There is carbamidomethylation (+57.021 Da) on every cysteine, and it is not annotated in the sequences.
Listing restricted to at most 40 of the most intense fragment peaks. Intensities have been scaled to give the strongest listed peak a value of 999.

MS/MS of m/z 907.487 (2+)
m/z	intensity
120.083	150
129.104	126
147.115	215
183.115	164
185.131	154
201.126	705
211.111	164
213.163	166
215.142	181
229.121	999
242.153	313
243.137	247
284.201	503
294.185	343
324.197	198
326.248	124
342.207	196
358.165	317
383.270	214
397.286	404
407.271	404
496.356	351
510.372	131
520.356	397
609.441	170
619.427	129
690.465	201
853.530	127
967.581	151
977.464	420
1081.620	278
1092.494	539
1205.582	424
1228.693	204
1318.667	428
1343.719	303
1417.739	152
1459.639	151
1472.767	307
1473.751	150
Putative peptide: EVIEDFNNYAVILFK
Confidence in the match: confident
Competing matches: n/a
Mods: none
Share of listed intensity explained: 59%
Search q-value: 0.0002
Neutral mass: 1812.959 Da
Residues the ladder does not order: E1-V2
Fragment annotation:
* 120.083 = immonium F
* 129.104 = y1-H2O
* 147.115 = y1
* 201.126 = a2
* 211.111 = b2-H2O
* 213.163 = internal VI
* 215.142 = internal IE-CO
* 229.121 = b2
* 243.137 = internal IE
* 294.185 = y2
* 324.197 = b3-H2O
* 326.248 = internal VIL
* 342.207 = b3
* 358.165 = internal IED
* 407.271 = y3
* 520.356 = y4
* 619.427 = y5
* 690.465 = y6
* 853.530 = y7
* 967.581 = y8
* 1081.620 = y9
* 1228.693 = y10
* 1343.719 = y11
* 1472.767 = y12
Looks chimeric with: IAVLVLLDGTTDEEVAR, charge 2, m/z 907.51; its peaks: b2 185.131, b3 284.201, b4 397.286, b5 496.356, b6 609.441, y9 977.464, y10 1092.494, y11 1205.582, y12 1318.667, y13 1417.739

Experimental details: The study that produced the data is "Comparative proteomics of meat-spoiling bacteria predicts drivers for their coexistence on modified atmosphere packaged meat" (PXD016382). Experimental condition: material: bacterial cells; medium: meat simulation medium; time: exponential growth phase. Proteins were cut into peptides with trypsin. Measured on Q Exactive HF-X (HCD).